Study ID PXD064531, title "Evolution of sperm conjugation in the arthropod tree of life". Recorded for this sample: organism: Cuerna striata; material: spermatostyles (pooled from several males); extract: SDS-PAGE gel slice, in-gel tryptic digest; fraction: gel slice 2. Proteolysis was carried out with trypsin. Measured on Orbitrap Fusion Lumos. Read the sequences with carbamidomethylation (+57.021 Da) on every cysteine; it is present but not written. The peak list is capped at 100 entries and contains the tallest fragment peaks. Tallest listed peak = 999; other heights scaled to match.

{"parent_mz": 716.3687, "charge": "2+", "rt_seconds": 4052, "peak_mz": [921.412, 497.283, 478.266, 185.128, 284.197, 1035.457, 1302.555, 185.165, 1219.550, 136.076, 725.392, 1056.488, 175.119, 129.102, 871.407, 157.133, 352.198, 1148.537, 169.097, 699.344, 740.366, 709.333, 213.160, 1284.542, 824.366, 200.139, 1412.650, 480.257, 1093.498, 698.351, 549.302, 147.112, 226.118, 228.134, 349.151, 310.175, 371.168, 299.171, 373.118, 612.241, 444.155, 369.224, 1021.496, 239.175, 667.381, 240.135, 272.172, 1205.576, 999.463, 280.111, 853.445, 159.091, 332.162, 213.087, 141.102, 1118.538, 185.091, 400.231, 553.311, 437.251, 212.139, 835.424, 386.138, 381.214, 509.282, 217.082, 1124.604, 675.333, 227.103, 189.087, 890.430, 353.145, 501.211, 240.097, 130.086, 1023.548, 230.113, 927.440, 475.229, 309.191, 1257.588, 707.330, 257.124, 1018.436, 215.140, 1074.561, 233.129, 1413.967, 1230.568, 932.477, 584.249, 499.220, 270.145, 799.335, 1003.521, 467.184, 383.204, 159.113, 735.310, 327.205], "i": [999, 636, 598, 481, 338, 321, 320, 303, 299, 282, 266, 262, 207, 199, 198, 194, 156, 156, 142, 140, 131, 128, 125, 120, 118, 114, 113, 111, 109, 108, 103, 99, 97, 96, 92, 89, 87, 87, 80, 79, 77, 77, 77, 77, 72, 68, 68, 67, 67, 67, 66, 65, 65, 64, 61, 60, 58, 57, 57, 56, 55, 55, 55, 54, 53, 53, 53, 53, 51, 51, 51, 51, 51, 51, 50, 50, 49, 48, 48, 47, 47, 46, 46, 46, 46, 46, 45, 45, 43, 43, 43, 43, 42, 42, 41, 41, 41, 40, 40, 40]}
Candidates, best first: {"ALVINPDCAPAYK": 0.99}
PTMs: only the fixed ones
Formula: C64H102N16O19S
Calculated mass: 1430.7228 Da
Precursor mass error: +0.0 ppm
Matched intensity: 40%
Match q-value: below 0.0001
From protein: STI1 domain-containing protein (g.40124, A0A1B6GES9)
Location: 171-183
Peaks accounted for: 147.112 is y1; 310.175 is y2; 381.214 is y3; 478.266 is y4; 549.302 is y5; 709.333 is y6; 824.366 is y7; 921.412 is y8; 1035.457 is y9; 1148.537 is y10; 185.128 is b2; 284.197 is b3; 129.102 is y1-H2O; 130.086 is y1-NH3; 1018.436 is y9-NH3; 157.133 is a2; 240.135 is internal APA; 327.205 is internal VIN; 332.162 is internal PAY; 373.118 is internal PDC; 444.155 is internal PDCA; 612.241 is internal PDCAPA; 136.076 is immonium Y